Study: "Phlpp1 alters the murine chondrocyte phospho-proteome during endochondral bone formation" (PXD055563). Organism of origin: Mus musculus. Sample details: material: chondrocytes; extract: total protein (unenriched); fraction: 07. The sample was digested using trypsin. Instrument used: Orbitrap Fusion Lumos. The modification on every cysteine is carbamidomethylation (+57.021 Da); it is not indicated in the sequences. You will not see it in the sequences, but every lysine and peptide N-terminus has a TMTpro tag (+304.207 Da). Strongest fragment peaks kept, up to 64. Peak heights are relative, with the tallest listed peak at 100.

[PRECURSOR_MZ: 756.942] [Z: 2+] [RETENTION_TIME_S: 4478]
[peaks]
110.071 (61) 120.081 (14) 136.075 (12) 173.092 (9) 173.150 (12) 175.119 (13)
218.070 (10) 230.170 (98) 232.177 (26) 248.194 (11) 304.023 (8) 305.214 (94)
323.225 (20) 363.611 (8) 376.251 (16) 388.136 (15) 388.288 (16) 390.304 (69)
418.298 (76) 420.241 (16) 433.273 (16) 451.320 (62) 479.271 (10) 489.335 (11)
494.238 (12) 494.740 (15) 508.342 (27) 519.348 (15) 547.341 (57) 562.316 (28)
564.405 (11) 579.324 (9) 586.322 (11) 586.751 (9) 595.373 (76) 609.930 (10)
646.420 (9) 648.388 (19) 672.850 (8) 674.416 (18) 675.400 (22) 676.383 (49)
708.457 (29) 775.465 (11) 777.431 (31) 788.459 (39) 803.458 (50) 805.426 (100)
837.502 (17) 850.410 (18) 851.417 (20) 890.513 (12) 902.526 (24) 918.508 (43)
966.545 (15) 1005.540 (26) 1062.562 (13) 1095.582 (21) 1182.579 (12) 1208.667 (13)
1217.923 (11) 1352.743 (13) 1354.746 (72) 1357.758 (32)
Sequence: IEEELSGK
Probability: 98%
Next best: none found
Formula: C54[13C]14H115N11[15N]4O22
Monoisotopic mass: 1511.8692 Da
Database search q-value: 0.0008
Protein match: Nuclear pore complex protein Nup85 (Nup85, Q8R480)
Protein positions: 85-92
Species: Mus musculus
Annotation: 305.214 intact tag; 388.136 internal EEE; 390.304 a1; 418.298 b1; 451.320 y1; 508.342 y2; 519.348 a2; 547.341 b2; 595.373 y3; 648.388 a3; 676.383 b3; 708.457 y4; 777.431 a4; 805.426 b4; 837.502 y5; 890.513 a5; 918.508 b5; 966.545 y6; 1005.540 b6; 1062.562 b7; 1095.582 y7